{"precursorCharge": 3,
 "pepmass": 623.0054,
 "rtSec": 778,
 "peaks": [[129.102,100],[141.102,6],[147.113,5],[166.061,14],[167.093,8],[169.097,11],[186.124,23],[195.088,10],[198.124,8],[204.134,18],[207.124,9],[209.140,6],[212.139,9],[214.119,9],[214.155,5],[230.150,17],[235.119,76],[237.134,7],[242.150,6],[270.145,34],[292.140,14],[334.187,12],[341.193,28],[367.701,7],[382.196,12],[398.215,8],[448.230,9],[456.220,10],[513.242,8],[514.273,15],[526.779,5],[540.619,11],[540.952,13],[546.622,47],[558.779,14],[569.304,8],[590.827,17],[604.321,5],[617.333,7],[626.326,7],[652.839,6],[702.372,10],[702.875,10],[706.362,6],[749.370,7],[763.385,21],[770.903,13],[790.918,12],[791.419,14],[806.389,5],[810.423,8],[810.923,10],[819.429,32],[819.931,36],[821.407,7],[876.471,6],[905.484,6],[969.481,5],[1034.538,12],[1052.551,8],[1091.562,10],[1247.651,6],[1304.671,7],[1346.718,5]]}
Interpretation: TKPH[+57.0215]VNVGTIGHIDHGK - 0.55
Precursor neutral mass: 1865.994 Da
Ions assigned: 129.102: y1-H2O, 546.622: y15 3+, 819.931: y15 2+ 13C, 819.429: y15 2+, 341.193: y3, 186.124: y2-H2O, 763.385: y7, 204.134: y2, 230.150: b2, 514.273: y14 3+, 770.903: y14 2+, 1034.538: y10, 382.196: y7 2+, 456.220: y4, 810.923: y15-NH3 2+, 212.139: b2-H2O, 810.423: y15-H2O 2+, 569.304: y5, 617.333: p-NH3 3+, 367.701: b6 2+, 1247.651: y12, 876.471: y8, 706.362: y6, 1346.718: y13, 147.113: y1, 604.321: int. PH[+57.0215]VNV

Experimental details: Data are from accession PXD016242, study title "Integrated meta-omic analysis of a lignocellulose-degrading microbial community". Sample conditions: organism: SEM1b microbial consortium (Ruminiclostridium thermocellum, Coprothermobacter proteolyticus, Methanothermobacter thermautotrophicus and others); material: cells from culture; medium: spruce cellulose medium; time: 38 h. Cleaved with trypsin. Acquired on Q Exactive with HCD.